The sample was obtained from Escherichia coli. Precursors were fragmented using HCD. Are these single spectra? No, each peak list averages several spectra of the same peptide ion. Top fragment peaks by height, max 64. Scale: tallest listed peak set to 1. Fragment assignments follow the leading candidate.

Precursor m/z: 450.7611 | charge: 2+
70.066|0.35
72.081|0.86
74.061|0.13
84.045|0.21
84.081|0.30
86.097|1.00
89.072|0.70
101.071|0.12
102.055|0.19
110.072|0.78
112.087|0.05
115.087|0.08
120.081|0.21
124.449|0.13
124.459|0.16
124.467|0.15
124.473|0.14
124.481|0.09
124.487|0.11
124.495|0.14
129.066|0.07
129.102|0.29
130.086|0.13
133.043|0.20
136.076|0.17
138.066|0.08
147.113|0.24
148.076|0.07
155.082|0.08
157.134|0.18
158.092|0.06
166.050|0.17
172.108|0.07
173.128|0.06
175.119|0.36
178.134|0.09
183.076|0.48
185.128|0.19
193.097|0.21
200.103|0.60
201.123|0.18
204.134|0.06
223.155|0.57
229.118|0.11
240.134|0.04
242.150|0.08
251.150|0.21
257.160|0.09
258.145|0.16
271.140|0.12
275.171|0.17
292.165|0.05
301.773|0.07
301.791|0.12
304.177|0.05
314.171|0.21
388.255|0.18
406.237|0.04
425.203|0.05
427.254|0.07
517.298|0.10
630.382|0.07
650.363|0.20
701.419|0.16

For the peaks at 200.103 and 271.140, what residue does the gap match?
The match is alanine (A): gap 71.037, residue mass 71.037.

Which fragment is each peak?
y1+ 147.113
y2+ 275.171
y3+ 388.255
y4+ 517.298
y5+ 630.382
y6+ 701.419
b2+ 200.103
b3+ 271.140
y1-H2O+ 129.102
y1-NH3+ 130.086
y2-H2O+ 257.160
y2-NH3+ 258.145
y7-H2O++ 406.237
b2-NH3+ 183.076
a2+ 172.108
ALE internal 314.171
ALEL internal 427.254
imm(E-H2O) 84.045
imm(K-NH3) 84.081
imm(L/I) 86.097
imm(Q) 101.071
imm(E) 102.055

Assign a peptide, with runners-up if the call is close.
AQALELQK, probability 99%